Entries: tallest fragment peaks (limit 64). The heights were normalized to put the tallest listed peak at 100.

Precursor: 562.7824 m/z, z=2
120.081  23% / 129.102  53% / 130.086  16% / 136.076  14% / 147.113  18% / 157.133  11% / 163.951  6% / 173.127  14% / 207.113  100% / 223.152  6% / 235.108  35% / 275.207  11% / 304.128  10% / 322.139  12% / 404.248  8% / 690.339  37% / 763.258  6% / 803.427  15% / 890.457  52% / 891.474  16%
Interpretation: SFSINGDEKK
How sure: secure, 99%
Modified residues: none | Mass error: -0.6 ppm | Share of listed intensity explained: 84% | Cleavages seen: 6 of 9 | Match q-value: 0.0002 | Neutral mass: 1123.550 Da
Fragment ions: {"imm. F": 120.08, "y1-H2O": 129.10, "y1-NH3": 130.09, "y1": 147.11, "a2": 207.11, "b2": 235.11, "y2": 275.21, "b3-H2O": 304.13, "b3": 322.14, "y3": 404.25, "y6": 690.34, "y7": 803.43, "y8": 890.46}

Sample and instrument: Recorded for this sample: organism: Plasmodium falciparum. Digestion protease: trypsin. These are HCD spectra.